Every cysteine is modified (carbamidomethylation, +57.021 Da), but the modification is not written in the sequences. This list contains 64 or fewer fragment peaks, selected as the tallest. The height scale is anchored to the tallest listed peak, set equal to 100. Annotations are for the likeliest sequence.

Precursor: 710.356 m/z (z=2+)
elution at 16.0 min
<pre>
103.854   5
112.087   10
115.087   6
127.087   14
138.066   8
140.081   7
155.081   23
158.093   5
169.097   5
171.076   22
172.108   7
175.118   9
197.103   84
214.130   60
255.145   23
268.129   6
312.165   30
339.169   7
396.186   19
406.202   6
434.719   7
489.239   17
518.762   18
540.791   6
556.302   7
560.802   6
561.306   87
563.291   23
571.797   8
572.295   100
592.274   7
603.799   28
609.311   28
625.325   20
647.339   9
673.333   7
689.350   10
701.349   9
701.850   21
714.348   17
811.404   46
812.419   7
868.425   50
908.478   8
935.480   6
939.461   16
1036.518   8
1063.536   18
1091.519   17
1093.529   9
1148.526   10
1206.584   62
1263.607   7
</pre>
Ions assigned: {"175.12": "y1 +R", "609.31": "y4 +YDR", "171.08": "b1 +[Acetyl]-Q", "268.13": "b2 +P", "339.17": "b3 +A", "625.33": "b6 +SAK", "811.40": "b7 +W", "406.20": "b7^2", "158.09": "y1-NH3", "592.27": "y4-NH3", "1063.54": "y8-H2O", "701.35": "p-H2O^2", "701.85": "p-NH3^2", "112.09": "immonium R-NH3"}
Peptide matches:
1. [Acetyl]-QPASAKWYDRR	0.90
Elemental formula: C63H94N20O18; Calculated monoisotopic mass: 1418.7055 Da; Share of listed intensity explained: 20%; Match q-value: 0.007; Measured neutral mass: 1418.697 Da

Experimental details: Sample origin: Homo sapiens. Cryo-milled skin was extracted step-wise into a cellular fraction (NaCl/CHAPS), a soluble ECM fraction (chaotrope) and an insoluble ECM fraction (CNBr digest). Each fraction was digested by FASP with trypsin and analysed by nanoLC C18 120-min gradient on an LTQ Orbitrap Velos with top-20 CID. Sample conditions: material: skin, forearm (sun-exposed). Digest: trypsin. MS/MS acquired on LTQ Orbitrap Velos.